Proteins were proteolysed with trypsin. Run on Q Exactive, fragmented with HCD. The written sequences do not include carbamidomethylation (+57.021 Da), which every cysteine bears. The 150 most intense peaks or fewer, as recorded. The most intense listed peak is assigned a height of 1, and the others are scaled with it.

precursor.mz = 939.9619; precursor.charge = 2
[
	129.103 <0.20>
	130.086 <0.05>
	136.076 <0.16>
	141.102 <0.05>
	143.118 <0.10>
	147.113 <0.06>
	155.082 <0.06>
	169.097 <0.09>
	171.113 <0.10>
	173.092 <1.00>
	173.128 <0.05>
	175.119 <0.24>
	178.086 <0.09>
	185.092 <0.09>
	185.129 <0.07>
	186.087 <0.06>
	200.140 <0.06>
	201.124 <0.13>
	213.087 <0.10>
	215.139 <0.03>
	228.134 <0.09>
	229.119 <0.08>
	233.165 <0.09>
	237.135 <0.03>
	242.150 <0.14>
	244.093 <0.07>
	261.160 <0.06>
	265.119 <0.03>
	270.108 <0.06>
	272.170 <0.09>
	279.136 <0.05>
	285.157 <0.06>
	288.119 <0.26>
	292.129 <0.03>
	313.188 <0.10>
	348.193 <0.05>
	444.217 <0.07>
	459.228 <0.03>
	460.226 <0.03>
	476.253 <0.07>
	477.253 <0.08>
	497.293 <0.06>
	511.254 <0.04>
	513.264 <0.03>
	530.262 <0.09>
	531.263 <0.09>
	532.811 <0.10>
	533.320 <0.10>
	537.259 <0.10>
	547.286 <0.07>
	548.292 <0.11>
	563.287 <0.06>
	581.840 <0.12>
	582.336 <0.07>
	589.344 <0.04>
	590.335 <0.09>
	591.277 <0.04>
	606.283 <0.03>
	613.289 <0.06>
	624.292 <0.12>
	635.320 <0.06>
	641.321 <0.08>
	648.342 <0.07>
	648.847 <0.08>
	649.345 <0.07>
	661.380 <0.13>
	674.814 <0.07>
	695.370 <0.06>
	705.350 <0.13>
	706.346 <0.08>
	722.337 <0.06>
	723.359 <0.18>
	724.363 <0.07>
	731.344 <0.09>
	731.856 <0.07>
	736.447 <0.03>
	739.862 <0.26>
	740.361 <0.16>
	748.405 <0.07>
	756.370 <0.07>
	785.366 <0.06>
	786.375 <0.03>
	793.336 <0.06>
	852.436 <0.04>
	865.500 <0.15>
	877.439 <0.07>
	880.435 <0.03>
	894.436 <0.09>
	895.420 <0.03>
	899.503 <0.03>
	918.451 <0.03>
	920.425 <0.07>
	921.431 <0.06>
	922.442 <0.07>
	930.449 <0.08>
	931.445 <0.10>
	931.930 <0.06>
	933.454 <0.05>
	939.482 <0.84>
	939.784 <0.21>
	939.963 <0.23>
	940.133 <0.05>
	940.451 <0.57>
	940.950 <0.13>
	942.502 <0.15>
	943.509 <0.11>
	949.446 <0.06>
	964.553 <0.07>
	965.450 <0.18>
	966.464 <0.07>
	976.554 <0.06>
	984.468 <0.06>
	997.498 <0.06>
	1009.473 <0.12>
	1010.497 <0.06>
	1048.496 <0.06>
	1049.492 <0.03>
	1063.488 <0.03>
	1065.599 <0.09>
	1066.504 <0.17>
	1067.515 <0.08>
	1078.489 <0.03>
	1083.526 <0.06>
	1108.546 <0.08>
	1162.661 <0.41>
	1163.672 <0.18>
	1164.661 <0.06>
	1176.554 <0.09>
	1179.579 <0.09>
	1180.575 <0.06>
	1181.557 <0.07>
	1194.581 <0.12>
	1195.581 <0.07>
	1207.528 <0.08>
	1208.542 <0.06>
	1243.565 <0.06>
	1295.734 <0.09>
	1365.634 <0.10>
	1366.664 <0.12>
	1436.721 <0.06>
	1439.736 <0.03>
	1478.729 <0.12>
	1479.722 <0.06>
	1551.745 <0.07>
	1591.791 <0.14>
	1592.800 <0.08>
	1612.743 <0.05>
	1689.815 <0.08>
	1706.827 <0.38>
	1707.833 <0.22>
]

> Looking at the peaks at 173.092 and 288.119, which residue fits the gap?
It works out to 115.027, which fits aspartate (D) (residue mass 115.027).

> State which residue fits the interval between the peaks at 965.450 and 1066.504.
The gap equals 101.054 and corresponds to threonine (T), which has a residue mass of 101.048.

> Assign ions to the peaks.
y2-H2O at 155.082, y2 at 173.092, b2 at 237.135, y3-H2O at 270.108, int. GNL at 285.157, y3 at 288.119, b4 at 537.259, b5-H2O at 606.283, b5 at 624.292, b13-NH3++ at 674.814, b6-H2O at 705.350, b6 at 723.359, b6 iso1 at 724.363, b14-NH3++ at 731.344, b14++ at 739.862, b14++ iso1 at 740.361, b8 at 894.436, p-NH3++ at 931.445, p++ at 939.963, b9 at 965.450, b10-H2O at 1048.496, b10-H2O iso1 at 1049.492, b10 at 1066.504, b10 iso1 at 1067.515, b11-H2O at 1176.554, b11 at 1194.581, b11 iso1 at 1195.581, b13 at 1365.634, b14 at 1478.729, b14 iso1 at 1479.722, b15 at 1591.791, b15 iso1 at 1592.800, b16-NH3 at 1689.815, b16 at 1706.827, b16 iso1 at 1707.833

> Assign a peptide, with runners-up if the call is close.
- HVNWSVGNATQGNLLDPG (confident, 99%)

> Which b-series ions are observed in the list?
b2, b4, b5, b6, b8, b9, b10, b11, b13, b14, b15 and b16.

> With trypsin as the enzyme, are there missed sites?
None.

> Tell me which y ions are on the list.
y2 and y3.